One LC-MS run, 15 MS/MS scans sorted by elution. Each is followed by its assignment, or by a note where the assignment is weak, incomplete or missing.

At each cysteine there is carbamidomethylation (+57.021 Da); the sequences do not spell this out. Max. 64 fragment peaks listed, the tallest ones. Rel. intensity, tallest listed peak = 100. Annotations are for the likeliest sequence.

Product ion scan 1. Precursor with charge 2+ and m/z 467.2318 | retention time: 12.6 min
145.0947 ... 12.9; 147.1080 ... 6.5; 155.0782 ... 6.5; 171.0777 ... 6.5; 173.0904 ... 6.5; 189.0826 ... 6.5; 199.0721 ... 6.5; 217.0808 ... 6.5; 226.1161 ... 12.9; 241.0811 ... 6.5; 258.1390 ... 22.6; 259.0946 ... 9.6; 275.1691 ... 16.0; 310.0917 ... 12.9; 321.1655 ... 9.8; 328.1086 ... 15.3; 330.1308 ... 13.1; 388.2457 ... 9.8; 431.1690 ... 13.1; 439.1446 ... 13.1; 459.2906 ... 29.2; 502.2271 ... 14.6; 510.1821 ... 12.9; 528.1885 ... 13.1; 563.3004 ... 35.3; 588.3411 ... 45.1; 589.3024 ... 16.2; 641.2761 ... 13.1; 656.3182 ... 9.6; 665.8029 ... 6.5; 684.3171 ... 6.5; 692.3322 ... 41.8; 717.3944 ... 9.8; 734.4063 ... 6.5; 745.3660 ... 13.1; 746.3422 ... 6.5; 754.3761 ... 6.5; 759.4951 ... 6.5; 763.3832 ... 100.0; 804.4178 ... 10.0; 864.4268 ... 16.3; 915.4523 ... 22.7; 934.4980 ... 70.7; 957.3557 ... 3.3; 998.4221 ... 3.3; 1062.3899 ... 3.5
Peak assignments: 275.17 (y2); 459.29 (y4); 588.34 (y5); 804.42 (y7); 217.08 (b2); 199.07 (b2-H2O); 328.11 (b3-H2O); 528.19 (b5-H2O); 641.28 (b6-H2O); 330.13 (internal EEA)
Assignment: ESEEALQK
Confidence: fairly high
Not ruled out: nothing close
Calculated monoisotopic mass: 932.4451 Da
Mass error: +4.2 ppm
Neutral mass: 932.449 Da

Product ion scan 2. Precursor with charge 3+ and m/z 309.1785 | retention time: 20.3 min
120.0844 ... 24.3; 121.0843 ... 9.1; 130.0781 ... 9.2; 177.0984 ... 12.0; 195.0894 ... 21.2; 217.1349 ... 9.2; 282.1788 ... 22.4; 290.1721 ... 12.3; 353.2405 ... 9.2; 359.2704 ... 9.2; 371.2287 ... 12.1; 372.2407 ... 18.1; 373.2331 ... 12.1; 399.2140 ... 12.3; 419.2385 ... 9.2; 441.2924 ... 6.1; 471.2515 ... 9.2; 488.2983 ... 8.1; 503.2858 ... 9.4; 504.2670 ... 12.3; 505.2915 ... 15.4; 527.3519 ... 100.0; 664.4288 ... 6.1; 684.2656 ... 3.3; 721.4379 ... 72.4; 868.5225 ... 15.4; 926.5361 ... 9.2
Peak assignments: 359.27 (y3); 527.35 (y5); 721.44 (y7); 290.17 (y8+++); 282.18 (internal PAL); 419.24 (internal HPAL)
Assignment: GFGHPALVK
Confidence: very low
Not ruled out: nothing close
Neutral mass: 924.514 Da

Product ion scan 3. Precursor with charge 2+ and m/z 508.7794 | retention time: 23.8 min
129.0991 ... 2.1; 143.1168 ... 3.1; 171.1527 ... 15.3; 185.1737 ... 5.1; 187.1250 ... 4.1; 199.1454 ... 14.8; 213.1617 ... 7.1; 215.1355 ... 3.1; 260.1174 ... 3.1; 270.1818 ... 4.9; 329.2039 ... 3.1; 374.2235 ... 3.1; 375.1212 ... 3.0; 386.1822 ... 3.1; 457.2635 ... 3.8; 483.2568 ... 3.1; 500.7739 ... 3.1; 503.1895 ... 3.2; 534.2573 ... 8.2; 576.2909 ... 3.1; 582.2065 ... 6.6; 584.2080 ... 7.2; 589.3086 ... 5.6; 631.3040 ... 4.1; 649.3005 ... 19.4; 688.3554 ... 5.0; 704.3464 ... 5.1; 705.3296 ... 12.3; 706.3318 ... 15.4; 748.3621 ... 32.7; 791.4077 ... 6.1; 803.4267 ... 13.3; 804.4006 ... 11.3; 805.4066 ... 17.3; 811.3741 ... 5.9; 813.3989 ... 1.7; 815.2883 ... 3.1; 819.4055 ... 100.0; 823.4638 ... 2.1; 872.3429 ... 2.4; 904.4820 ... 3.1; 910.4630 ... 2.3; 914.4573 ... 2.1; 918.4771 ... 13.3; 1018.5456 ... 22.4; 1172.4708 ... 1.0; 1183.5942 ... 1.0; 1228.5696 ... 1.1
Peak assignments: 576.29 (y5); 705.33 (y6); 804.40 (y7); 213.16 (b2)
Assignment: LVVEWAGSR
Confidence: medium
Not ruled out: nothing close
Neutral mass: 1015.544 Da

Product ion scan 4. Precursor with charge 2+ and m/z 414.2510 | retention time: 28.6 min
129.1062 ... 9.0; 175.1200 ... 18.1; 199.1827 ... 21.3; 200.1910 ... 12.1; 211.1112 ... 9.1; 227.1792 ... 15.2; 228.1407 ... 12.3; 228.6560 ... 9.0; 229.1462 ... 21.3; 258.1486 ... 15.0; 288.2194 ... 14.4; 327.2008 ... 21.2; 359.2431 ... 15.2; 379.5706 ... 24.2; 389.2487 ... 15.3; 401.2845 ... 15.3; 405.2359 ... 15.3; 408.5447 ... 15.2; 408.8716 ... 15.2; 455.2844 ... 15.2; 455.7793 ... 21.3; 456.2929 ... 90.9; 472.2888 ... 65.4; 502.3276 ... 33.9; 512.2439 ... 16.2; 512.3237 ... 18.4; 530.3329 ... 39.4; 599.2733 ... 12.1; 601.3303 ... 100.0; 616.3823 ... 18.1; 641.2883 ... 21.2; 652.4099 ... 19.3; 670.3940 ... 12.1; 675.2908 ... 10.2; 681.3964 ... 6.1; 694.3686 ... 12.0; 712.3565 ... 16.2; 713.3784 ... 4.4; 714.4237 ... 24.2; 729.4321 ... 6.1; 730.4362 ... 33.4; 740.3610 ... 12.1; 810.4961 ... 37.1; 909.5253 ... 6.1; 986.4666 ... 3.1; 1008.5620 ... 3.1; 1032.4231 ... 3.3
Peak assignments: nothing assigned
Assignment: unidentified
Neutral mass: 826.487 Da

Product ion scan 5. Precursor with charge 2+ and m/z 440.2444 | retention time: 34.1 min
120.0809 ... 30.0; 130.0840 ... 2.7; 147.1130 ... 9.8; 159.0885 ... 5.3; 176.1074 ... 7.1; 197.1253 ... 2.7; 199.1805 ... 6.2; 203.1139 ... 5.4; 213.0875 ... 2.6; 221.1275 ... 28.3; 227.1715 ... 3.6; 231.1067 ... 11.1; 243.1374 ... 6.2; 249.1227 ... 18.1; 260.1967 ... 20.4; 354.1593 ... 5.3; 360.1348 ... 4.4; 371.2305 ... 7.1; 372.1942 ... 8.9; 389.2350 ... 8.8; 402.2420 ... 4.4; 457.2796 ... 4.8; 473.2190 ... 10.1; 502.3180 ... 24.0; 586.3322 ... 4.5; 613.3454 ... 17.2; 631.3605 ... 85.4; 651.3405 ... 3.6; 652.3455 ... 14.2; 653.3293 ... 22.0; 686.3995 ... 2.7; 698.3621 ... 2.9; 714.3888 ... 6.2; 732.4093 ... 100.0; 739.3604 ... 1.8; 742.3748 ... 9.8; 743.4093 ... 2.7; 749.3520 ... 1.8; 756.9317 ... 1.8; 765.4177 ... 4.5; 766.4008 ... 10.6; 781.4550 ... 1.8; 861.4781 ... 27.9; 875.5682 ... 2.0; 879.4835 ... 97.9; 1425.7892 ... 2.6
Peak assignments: 147.11 (y1); 260.20 (y2); 389.24 (y3); 502.32 (y4); 631.36 (y5); 732.41 (y6); 249.12 (b2); 130.08 (y1-NH3); 371.23 (y3-H2O); 613.35 (y5-H2O); 714.39 (y6-H2O); 221.13 (a2); 473.22 (internal TELE); 120.08 (immonium F)
Assignment: FTELELK
Confidence: high
Not ruled out: nothing close
Calculated monoisotopic mass: 878.4749 Da
Mass error: -0.8 ppm
Neutral mass: 878.474 Da

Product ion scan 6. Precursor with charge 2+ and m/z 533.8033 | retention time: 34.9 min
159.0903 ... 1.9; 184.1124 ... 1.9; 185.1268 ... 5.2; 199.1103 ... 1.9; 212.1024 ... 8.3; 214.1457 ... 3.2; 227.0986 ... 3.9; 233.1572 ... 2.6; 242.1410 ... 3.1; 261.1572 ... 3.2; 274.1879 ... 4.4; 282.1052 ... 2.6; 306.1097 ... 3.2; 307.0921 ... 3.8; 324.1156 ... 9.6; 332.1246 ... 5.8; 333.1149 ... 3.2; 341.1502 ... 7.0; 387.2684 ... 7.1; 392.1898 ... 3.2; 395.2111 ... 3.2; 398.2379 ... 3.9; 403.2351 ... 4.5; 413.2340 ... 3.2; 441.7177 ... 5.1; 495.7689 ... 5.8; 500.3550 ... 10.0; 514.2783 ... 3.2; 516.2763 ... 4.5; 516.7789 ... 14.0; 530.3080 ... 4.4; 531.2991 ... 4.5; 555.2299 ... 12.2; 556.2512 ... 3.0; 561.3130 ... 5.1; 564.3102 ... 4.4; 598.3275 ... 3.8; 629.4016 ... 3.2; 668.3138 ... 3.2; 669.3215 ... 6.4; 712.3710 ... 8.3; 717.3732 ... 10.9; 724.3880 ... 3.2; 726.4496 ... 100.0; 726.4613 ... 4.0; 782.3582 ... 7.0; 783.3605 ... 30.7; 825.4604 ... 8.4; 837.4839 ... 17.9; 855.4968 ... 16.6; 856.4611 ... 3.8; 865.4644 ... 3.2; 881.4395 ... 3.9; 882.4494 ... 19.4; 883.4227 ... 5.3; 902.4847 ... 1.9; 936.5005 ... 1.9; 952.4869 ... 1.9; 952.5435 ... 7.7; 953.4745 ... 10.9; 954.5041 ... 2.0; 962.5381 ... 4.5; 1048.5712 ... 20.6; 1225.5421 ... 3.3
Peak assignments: nothing assigned
Assignment: no reliable match
Neutral mass: 1065.592 Da

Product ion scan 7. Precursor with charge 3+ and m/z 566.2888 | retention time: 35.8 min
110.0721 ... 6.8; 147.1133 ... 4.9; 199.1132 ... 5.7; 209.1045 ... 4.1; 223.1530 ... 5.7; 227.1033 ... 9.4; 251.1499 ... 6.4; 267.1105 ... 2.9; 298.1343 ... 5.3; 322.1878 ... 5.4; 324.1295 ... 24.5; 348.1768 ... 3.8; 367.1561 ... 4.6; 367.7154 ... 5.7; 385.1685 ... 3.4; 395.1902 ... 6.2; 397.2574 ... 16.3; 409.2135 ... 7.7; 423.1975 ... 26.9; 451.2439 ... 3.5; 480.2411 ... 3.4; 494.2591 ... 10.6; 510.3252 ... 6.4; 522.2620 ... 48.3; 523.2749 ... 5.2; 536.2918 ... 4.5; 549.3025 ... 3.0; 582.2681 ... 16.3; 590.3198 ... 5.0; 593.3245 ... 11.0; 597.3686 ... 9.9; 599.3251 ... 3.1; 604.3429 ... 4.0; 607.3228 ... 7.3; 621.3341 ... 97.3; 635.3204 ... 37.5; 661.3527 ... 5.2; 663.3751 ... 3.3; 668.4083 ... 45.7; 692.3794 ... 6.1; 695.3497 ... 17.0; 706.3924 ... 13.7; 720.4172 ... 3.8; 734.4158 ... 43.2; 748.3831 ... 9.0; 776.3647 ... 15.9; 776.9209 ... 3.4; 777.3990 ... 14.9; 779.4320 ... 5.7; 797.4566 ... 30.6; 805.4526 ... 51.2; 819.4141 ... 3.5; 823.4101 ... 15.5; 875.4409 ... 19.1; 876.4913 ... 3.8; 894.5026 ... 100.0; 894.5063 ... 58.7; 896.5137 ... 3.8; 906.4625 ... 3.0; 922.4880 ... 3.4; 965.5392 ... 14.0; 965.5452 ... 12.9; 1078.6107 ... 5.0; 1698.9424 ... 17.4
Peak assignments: 147.11 (y1); 661.35 (y7); 209.10 (b2); 322.19 (b3); 582.27 (b5); 695.35 (b6); 348.18 (b6++); 823.41 (b7); 922.49 (b8); 549.30 (y11-H2O++); 110.07 (immonium H)
Assignment: AHLMEIQVNGGTVAEK
Confidence: low
Not ruled out: nothing close
Neutral mass: 1695.845 Da

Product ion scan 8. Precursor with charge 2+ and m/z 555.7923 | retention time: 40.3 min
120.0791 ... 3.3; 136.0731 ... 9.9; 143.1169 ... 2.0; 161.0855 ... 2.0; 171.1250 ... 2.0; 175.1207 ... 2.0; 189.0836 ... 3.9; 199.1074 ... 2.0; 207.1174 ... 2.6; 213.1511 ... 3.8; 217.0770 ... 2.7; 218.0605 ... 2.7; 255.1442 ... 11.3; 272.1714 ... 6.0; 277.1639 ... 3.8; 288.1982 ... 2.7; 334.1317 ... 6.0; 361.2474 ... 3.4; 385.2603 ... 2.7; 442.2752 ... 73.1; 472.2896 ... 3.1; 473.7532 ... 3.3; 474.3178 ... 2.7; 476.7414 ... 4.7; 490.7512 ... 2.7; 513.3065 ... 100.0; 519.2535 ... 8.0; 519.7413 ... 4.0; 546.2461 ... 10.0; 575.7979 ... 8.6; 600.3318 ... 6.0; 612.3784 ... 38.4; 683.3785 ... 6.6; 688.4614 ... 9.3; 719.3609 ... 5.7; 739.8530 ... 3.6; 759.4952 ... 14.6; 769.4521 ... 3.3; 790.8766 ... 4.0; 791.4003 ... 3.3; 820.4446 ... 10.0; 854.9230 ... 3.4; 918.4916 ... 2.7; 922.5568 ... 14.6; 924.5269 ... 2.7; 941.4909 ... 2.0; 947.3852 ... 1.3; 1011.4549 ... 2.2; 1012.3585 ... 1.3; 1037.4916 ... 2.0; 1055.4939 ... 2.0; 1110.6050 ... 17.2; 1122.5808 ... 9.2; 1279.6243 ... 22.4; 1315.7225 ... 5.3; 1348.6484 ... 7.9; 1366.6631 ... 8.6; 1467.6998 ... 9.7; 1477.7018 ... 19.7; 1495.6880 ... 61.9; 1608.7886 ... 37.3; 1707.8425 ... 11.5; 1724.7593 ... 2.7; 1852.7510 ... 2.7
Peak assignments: nothing assigned
Assignment: no peptide assigned
Neutral mass: 1109.570 Da

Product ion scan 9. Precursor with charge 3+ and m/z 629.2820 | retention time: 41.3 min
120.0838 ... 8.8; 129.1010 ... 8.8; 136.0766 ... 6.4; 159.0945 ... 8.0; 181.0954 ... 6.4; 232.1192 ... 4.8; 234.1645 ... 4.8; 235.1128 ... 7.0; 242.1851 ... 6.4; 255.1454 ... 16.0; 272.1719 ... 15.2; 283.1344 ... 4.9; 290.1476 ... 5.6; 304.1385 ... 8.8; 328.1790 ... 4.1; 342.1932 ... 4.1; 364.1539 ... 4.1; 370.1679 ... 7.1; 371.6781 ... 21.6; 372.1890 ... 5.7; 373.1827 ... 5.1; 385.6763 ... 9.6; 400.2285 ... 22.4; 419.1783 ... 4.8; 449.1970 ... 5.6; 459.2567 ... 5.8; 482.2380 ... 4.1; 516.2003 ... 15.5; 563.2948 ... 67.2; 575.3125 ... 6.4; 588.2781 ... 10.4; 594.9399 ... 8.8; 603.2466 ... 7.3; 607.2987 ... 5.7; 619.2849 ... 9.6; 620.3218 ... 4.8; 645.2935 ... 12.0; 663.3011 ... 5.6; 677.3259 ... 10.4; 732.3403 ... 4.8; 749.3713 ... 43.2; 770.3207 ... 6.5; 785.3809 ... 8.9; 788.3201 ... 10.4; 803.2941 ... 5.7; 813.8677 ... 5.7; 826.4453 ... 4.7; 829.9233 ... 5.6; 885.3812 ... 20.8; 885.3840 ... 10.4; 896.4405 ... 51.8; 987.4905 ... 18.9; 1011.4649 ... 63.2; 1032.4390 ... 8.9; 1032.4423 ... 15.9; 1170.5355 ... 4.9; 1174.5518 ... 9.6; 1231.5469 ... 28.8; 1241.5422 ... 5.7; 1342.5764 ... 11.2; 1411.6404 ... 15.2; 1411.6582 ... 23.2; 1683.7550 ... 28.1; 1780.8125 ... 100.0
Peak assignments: nothing assigned
Assignment: no confident match
Neutral mass: 1884.824 Da

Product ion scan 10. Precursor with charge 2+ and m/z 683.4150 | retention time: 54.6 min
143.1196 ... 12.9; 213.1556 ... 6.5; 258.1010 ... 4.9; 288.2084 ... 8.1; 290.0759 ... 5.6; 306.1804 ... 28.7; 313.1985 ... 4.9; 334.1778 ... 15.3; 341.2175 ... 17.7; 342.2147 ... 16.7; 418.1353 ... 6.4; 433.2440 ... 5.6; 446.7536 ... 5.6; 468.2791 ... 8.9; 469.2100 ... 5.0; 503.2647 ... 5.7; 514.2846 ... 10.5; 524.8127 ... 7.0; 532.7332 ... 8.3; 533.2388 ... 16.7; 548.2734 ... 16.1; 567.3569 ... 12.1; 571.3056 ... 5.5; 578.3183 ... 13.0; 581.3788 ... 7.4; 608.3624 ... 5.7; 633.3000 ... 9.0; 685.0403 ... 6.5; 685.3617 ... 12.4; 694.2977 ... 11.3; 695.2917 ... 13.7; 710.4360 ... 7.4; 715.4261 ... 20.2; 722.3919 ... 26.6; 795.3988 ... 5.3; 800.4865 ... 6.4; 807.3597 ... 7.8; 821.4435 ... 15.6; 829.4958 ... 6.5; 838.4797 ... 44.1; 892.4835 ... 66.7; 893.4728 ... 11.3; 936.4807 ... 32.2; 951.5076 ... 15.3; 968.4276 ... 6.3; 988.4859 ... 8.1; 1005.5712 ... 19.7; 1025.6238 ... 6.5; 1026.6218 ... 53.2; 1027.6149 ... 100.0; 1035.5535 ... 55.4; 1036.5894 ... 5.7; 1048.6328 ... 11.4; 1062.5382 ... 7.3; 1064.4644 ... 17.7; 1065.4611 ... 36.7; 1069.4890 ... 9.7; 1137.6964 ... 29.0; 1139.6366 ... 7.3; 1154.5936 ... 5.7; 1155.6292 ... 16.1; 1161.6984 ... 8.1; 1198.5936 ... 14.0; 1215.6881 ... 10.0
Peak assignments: nothing assigned
Assignment: no peptide assigned
Neutral mass: 1364.815 Da

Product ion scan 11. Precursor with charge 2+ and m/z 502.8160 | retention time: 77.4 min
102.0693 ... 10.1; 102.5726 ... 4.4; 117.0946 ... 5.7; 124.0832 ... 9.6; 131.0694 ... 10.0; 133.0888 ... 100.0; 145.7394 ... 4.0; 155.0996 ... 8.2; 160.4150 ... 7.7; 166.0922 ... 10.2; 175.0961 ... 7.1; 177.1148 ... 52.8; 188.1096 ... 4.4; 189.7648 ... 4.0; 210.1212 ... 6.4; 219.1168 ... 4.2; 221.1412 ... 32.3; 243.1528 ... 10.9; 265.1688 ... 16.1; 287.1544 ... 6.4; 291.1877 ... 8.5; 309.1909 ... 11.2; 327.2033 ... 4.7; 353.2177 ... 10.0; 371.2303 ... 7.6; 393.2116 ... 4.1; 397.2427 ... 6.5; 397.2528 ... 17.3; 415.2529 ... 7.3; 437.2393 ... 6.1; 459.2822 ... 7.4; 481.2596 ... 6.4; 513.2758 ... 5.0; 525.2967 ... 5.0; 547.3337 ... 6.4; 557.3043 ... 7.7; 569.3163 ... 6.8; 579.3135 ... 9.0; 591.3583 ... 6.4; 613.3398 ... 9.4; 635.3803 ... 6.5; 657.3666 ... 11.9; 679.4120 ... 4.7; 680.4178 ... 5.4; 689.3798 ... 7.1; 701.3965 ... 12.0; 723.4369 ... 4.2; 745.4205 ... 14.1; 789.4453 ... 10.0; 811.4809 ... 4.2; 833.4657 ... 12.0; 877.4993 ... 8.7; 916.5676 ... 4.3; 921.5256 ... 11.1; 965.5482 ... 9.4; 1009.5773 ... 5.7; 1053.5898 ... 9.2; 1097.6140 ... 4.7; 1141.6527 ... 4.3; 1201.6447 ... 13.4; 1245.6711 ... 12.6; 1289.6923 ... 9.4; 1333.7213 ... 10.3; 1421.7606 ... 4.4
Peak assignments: nothing assigned
Assignment: unidentified
Neutral mass: 1003.617 Da

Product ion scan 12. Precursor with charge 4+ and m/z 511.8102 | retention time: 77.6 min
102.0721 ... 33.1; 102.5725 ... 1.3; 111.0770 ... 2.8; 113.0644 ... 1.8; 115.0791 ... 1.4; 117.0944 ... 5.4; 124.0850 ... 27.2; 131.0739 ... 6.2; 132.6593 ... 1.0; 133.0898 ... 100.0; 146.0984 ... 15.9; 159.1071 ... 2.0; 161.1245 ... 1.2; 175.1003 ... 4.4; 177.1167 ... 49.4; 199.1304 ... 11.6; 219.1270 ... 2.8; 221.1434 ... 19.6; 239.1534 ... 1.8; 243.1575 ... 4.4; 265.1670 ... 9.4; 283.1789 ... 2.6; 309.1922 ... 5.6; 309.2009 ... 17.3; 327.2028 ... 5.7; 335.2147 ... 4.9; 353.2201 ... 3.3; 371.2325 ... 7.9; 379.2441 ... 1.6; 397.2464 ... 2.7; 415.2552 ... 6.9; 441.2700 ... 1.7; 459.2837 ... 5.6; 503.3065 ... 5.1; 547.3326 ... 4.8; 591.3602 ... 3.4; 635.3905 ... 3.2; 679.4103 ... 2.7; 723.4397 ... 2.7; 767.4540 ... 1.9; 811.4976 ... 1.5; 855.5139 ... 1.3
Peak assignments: nothing assigned
Assignment: no peptide assigned
Neutral mass: 2043.212 Da

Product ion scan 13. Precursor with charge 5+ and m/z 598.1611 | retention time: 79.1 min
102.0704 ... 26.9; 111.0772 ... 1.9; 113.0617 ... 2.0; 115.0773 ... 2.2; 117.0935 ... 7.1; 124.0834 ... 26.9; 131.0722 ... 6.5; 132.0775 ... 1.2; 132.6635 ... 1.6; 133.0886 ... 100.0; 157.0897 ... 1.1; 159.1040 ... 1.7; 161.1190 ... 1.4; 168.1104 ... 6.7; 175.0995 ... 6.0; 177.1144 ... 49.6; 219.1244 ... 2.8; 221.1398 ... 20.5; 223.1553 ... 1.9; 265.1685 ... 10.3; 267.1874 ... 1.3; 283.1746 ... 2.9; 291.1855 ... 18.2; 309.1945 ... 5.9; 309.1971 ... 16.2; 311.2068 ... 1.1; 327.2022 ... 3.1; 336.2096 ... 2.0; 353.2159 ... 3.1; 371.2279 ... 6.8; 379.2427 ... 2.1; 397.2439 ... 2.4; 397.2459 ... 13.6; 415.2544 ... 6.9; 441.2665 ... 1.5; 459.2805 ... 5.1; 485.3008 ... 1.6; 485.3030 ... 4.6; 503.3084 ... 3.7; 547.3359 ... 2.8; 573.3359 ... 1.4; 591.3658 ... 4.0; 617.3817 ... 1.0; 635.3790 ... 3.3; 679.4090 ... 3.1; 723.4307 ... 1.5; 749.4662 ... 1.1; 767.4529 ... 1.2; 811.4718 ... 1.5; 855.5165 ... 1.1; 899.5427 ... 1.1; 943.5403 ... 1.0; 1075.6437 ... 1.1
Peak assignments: nothing assigned
Assignment: not identified
Neutral mass: 2985.769 Da

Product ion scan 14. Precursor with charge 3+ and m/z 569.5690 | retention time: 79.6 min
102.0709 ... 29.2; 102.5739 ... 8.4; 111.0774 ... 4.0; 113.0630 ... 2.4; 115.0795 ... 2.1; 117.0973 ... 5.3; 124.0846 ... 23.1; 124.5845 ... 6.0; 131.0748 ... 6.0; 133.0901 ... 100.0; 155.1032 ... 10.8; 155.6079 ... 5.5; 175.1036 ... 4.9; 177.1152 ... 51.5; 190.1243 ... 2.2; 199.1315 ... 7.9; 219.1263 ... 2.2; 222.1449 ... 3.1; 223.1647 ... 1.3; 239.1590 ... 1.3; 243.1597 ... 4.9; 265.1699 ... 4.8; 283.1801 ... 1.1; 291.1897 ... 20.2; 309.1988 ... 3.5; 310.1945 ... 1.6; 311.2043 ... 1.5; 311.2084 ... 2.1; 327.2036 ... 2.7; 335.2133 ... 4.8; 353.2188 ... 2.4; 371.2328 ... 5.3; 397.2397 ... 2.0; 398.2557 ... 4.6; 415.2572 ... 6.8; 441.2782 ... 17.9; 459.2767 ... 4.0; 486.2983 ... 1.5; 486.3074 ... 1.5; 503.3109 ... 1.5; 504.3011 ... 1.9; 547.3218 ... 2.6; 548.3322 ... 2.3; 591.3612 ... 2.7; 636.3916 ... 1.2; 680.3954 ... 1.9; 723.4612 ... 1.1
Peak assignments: nothing assigned
Assignment: unidentified
Neutral mass: 1705.685 Da

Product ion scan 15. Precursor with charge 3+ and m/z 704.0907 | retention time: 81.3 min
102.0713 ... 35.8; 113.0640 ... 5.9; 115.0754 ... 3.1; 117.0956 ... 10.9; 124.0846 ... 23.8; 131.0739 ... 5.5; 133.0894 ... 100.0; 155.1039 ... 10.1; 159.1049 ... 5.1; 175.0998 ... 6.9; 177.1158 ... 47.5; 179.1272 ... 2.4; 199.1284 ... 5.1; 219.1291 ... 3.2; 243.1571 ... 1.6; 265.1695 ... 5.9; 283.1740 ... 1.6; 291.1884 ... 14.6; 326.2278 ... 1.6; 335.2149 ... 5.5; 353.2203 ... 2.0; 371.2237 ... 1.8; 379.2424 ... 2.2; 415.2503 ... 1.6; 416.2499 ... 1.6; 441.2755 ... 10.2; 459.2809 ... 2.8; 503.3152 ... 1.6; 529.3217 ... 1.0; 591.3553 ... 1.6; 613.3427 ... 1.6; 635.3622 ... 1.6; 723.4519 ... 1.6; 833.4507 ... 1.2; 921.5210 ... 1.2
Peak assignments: nothing assigned
Assignment: not identified
Neutral mass: 2109.250 Da

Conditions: Digestion was done with trypsin.